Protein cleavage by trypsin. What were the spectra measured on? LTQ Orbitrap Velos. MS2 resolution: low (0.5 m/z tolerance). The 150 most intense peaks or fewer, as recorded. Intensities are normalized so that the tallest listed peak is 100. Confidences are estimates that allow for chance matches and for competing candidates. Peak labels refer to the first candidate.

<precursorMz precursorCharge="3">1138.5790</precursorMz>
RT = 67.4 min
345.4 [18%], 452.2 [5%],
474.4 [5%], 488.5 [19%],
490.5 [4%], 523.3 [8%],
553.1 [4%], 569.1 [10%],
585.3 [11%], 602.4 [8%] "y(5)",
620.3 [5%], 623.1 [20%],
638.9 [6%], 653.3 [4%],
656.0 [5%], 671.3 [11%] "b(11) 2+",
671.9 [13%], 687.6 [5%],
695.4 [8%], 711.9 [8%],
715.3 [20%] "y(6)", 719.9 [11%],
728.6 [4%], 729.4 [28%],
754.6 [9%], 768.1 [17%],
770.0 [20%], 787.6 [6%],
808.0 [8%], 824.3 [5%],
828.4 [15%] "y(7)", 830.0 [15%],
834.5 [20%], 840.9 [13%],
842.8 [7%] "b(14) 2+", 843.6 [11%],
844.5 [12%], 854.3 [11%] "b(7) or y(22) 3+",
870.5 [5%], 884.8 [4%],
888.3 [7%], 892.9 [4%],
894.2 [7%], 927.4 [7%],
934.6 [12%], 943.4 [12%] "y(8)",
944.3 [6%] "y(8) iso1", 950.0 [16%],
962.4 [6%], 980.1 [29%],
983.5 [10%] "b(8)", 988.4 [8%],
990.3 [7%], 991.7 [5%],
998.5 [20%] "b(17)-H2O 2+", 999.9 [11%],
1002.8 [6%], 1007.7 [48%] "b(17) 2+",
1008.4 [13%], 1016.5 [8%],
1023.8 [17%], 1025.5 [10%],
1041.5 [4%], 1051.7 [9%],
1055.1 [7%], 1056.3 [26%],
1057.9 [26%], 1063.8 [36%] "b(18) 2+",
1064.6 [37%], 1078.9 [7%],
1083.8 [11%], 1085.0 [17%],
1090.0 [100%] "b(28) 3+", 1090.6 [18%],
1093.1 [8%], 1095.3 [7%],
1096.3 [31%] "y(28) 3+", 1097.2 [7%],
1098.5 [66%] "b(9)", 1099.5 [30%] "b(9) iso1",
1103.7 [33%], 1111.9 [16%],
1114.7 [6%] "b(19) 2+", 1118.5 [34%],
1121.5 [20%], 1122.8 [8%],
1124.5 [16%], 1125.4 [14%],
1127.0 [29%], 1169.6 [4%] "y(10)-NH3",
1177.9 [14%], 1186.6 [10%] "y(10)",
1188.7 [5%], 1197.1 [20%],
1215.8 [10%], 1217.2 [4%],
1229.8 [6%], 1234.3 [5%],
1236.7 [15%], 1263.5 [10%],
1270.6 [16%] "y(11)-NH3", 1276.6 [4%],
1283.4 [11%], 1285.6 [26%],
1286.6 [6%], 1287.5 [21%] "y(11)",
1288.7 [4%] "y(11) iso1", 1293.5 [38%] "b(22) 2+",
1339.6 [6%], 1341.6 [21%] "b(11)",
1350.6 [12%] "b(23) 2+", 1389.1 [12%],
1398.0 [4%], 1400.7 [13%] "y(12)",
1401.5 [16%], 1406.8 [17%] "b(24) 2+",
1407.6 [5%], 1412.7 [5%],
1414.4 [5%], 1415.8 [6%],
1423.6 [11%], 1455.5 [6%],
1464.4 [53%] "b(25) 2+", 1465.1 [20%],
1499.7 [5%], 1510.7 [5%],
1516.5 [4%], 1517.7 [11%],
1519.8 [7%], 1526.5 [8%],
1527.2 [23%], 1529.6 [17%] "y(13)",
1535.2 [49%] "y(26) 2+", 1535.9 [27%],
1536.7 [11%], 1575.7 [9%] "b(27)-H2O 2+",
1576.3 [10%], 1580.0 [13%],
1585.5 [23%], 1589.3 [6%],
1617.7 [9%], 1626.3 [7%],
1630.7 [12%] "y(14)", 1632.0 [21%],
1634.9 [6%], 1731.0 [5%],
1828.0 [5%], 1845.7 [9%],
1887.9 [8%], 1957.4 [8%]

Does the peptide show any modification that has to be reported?
No, nothing to report.

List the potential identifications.
KTDKPRQEDKDDLDVTELTNEDLLDQLVK (99%)

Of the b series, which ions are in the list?
b8, b9, b11, b14, b17, b18, b19, b22, b23, b24, b25 and b28.

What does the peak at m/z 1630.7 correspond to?
The peak at m/z 1630.7 is the ion y(14), which here means the last 14 residues (TELTNEDLLDQLVK), charge 1+.

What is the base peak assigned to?
The annotation at m/z 1090.0 is b(28) 3+, which stands for the first 28 residues (KTDKPRQEDKDDLDVTELTNEDLLDQLV), charge 3+.

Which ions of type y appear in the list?
y5, y6, y7, y8, y10, y11, y12, y13, y14, y26 and y28.